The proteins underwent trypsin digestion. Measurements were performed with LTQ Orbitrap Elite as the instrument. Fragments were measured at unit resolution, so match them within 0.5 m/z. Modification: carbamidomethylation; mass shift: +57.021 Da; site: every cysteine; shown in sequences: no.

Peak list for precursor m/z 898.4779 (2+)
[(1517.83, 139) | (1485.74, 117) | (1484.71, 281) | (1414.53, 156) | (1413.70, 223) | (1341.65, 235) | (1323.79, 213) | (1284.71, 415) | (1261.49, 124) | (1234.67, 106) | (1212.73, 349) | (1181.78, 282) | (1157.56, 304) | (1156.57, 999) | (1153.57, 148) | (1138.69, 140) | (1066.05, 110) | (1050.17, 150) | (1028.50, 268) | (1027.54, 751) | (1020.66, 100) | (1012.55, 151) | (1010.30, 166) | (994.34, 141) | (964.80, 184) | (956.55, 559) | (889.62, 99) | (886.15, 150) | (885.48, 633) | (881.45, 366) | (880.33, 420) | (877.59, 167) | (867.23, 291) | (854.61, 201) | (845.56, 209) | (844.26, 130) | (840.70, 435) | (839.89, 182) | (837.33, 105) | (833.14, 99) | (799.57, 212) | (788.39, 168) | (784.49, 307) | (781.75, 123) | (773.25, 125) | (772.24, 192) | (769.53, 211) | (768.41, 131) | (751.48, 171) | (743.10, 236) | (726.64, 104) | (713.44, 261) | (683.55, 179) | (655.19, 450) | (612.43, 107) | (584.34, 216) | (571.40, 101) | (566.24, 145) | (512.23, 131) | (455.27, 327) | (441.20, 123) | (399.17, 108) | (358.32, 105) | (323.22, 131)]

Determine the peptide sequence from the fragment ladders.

The precursor, m/z 898.4779 with charge state 2+, has neutral mass 1794.941 Da.

y series | from C-terminus | start H2O + H+ (19.018):
y? 358.32: +339.30 = an unresolved gap
y? 455.27: +96.95 = P
y? 584.34: +129.07 = E
y? 713.44: +129.10 = E
y? 784.49: +71.05 = A
y? 885.48: +100.99 = T
y? 956.55: +71.07 = A
y? 1027.54: +70.99 = A
y? 1156.57: +129.03 = E
y? 1284.71: +128.14 = K/Q
y? 1413.70: +128.99 = E
y? 1484.71: +71.01 = A
Step from the last y ion to MH+: 311.24 = an unresolved gap

b series, N-terminal end first, starting from the mass of a proton (1.007):
b? 512.23: +511.22 = an unresolved gap
b? 769.53: +257.30 = perhaps A + W, or C(+57.02) + P, or E + K/Q, or R + T (order unknown)
b? 1012.55: +243.02 = perhaps D + K/Q, or E + N, or G + W, or R + S (order unknown)
b? 1212.73: +200.18 = perhaps A + E, or L/I + S, or T + V (order unknown)
b? 1341.65: +128.92 = E

Sequence with mass gaps: [311.24 Da]AE(K/Q)EAATAEEP[339.30 Da].

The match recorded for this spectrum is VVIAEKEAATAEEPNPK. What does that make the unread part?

- VVI: calculated 311.221, observed 311.24
- NPK: calculated 339.191, observed 339.30
Total: 1794.936 Da calculated, 1794.941 Da from the precursor.

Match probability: 0.99
Annotated peaks:
1156.57 → y(11)
1027.54 → y(10)
885.48 → y(8)
956.55 → y(9)
1284.71 → y(12)
1212.73 → b(12)
455.27 → y(4)
784.49 → y(7)
1157.56 → y(11) isotope
1484.71 → y(14)
1028.50 → y(10) isotope
713.44 → y(6)
743.10 → y(14)++
1341.65 → b(13)
1413.70 → y(13)
584.34 → y(5)
1323.79 → b(13)-H2O
799.57 → y(15)++
769.53 → b(7)
751.48 → b(7)-H2O
1414.53 → y(13) isotope
1012.55 → b(10)
512.23 → b(5)
1485.74 → y(14) isotope
612.43 → a(6)
358.32 → y(3)
889.62 → precursor-H2O++